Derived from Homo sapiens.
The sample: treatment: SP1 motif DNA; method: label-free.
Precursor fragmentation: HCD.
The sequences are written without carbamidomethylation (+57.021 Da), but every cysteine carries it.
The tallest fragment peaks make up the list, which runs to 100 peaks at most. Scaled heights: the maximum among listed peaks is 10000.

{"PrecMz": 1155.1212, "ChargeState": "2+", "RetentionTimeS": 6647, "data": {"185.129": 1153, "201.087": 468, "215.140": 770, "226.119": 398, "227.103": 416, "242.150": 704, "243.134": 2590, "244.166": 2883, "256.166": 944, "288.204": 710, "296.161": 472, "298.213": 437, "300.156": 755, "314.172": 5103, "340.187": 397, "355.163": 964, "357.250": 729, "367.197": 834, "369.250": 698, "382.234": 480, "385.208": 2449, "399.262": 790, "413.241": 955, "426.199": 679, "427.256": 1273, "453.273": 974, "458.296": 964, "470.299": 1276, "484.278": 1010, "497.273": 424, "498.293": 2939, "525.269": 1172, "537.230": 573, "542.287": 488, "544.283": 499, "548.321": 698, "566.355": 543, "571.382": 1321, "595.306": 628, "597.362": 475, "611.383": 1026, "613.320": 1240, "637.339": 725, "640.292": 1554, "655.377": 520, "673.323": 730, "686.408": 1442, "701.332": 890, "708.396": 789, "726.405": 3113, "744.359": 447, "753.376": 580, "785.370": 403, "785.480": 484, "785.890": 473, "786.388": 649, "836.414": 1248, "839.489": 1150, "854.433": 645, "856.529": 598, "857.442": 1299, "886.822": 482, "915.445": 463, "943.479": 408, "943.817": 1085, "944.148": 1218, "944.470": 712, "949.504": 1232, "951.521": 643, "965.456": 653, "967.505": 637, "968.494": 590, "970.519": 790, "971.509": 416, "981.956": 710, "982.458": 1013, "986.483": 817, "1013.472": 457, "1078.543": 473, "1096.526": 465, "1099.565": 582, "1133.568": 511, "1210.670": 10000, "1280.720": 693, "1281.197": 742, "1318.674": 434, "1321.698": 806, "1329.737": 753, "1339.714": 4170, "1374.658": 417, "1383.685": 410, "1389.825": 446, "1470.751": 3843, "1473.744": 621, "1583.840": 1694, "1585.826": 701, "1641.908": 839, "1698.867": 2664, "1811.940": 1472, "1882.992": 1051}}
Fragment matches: int. AL at 185.129; int. EA at 201.087; a2 at 215.140; int. EP at 227.103; b2 at 243.134; y2 at 244.166; int. ALA at 256.166; b3-H2O at 296.161; int. LAL at 298.213; int. ALD at 300.156; b3 at 314.172; int. PEQ at 355.163; y3 at 357.250; int. ALAL at 369.250; int. EALA at 385.208; a4 at 399.262; int. LALD at 413.241; int. PEQA at 426.199; b4 at 427.256; y4 at 458.296; a5 at 470.299; b5 at 498.293; int. PEQAV at 525.269; y5 at 571.382; b6 at 611.383; int. PEQAVD at 640.292; y6 at 686.408; b7-H2O at 708.396; b7 at 726.405; y7 at 785.480; b8 at 839.489; b10 at 1099.565; y11 at 1210.670; y12-H2O at 1321.698; y12 at 1339.714; y13 at 1470.751; y14 at 1583.840; y15 at 1698.867; y16 at 1811.940; y17 at 1882.992
Candidates: {"LEALALDLMEPEQAVDLTLPK": "high, 99%"}
Mods: none; Calculated mass: 2308.2236 Da; Precursor neutral mass: 2308.228 Da; Order not fixed by the main ion series: L1-E2, P11-A14, P20-K21